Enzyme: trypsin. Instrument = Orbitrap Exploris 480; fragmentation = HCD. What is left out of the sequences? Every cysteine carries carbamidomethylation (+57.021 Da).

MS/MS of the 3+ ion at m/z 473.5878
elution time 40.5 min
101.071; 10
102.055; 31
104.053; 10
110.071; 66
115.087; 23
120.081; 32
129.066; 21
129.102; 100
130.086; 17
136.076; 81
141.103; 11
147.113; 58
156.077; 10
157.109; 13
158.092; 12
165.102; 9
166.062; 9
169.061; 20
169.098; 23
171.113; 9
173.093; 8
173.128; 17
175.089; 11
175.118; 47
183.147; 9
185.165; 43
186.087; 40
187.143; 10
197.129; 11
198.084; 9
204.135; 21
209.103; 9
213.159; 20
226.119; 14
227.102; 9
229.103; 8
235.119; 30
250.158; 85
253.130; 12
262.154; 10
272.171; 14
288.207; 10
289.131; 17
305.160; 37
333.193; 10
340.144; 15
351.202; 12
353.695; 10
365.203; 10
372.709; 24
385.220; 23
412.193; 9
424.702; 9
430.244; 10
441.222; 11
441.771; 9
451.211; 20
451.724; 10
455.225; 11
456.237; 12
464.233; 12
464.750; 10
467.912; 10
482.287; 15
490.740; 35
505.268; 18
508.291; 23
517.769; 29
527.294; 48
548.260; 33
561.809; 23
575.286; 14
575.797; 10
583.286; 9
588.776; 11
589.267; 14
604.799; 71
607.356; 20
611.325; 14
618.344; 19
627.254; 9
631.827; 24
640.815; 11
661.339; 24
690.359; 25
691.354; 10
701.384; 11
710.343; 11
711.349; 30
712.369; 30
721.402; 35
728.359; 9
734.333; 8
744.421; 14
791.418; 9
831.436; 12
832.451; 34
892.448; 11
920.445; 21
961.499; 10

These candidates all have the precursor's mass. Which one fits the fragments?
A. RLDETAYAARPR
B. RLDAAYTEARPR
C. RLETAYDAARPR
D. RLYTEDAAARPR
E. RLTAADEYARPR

Answer B: RLDAAYTEARPR. Matched b and y ions by option: 8 for A, 12 for B, 6 for C, 6 for D and 7 for E.

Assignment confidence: near certain
Peak identities:
| m/z | ion |
|---|---|
| 102.055 | immonium E |
| 136.076 | immonium Y |
| 157.109 | y1-H2O |
| 158.092 | y1-NH3 |
| 175.118 | y1 |
| 250.158 | y4 2+ |
| 272.171 | y2 |
| 365.203 | y6 2+ |
| 385.220 | b3 |
| 451.724 | b8-H2O 2+ |
| 467.912 | precursor-NH3 3+ |
| 482.287 | y4-NH3 |
| 517.769 | y9 2+ |
| 527.294 | b5 |
| 575.286 | y10 2+ |
| 611.325 | y5-NH3 |
| 631.827 | y11 2+ |
| 690.359 | b6 |
| 712.369 | y6-NH3 |
| 892.448 | y7 |
| 920.445 | b8 |